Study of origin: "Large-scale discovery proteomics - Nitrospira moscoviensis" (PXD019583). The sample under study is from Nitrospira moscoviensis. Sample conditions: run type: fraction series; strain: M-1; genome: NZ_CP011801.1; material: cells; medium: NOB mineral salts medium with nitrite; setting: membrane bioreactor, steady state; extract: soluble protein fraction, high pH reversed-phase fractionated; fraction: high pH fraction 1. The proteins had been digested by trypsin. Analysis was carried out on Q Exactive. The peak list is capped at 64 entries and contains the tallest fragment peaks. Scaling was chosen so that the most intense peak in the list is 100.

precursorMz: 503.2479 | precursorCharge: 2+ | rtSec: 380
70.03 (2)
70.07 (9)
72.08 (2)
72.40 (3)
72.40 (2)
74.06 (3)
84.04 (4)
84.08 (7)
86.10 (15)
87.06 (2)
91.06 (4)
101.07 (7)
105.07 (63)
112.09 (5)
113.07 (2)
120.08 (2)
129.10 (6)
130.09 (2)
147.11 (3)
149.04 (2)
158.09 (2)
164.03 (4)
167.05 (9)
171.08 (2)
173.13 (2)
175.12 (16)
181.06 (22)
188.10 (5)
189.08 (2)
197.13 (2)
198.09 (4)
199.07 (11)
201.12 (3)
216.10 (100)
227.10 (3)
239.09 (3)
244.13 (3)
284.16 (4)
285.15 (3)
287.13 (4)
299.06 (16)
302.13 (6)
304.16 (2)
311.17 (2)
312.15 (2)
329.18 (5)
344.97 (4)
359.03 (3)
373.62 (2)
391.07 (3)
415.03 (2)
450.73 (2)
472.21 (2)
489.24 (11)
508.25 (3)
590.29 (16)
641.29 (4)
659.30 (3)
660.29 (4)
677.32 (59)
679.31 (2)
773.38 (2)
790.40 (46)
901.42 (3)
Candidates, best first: {"SQISTGQER": "very high"}
Modifications: none | Formula: C39H68N14O17 | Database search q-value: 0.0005 | Source protein: Phospho-2-dehydro-3-deoxyheptonate aldolase (aroF, A0A0K2G860) | Species: Nitrospira moscoviensis | Observed mass: 1004.481 Da | Residues the ladder does not order: S1-Q2, G6-Q7
Marked peaks:
* 216.10 = b2
* 677.32 = y6
* 790.40 = y7
* 175.12 = y1
* 590.29 = y5
* 86.10 = imm(L/I)
* 199.07 = b2-NH3
* 489.24 = y4
* 101.07 = imm(Q)
* 329.18 = b3
* 188.10 = a2
* 112.09 = imm(R-NH3)
* 84.04 = imm(E-H2O)
* 287.13 = y2-NH3
* 660.29 = y6-NH3
* 198.09 = b2-H2O
* 201.12 = internal-IS
* 74.06 = imm(T)
* 659.30 = y6-H2O
* 450.73 = y8-H2O 2+
* 312.15 = b3-NH3
* 158.09 = y1-NH3
* 472.21 = y4-NH3
* 171.08 = internal-ST-H2O
* 173.13 = internal-IS-CO
* 304.16 = y2
* 773.38 = y7-NH3
* 189.08 = internal-ST
* 311.17 = b3-H2O